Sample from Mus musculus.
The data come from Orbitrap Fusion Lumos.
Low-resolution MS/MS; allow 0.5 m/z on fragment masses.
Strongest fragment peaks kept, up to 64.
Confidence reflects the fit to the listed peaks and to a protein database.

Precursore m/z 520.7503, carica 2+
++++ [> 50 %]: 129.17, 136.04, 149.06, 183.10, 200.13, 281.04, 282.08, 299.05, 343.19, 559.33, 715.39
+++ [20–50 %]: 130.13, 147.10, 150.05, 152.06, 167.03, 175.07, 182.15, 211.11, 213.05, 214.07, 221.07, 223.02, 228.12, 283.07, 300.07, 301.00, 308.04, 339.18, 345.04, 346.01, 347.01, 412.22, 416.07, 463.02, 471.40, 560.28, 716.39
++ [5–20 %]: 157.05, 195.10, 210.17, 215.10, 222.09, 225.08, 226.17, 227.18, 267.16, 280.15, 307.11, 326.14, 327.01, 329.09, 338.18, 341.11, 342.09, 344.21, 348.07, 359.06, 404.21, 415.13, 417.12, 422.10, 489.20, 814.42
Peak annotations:
157.05 y1-H2O
175.07 y1
200.13 a2
210.17 b2-H2O
211.11 b2-NH3
228.12 b2
267.16 b3-H2O
326.14 y3-NH3
329.09 y5(2+)
343.19 y3
412.22 y4-H3PO4
559.33 y5-H3PO4
560.28 y5-H3PO4 13C
715.39 y7-H3PO4
716.39 y7-H3PO4 13C
814.42 y8-H3PO4
Match: QVGVFS[Phospho]PAR
Confidence in the match: 99%
Not ruled out: -
PTMs: phosphorylation on S6
Elemental formula: C43H70N13O15P
Source protein: [F-actin]-monooxygenase MICAL3 (Mical3, Q8CJ19)
Location: 1162-1170
Species: Mus musculus
Neutral mass: 1039.486 Da
Stretches of unproven order: Q1-V2, G3-V4, F5-S6, P7-A8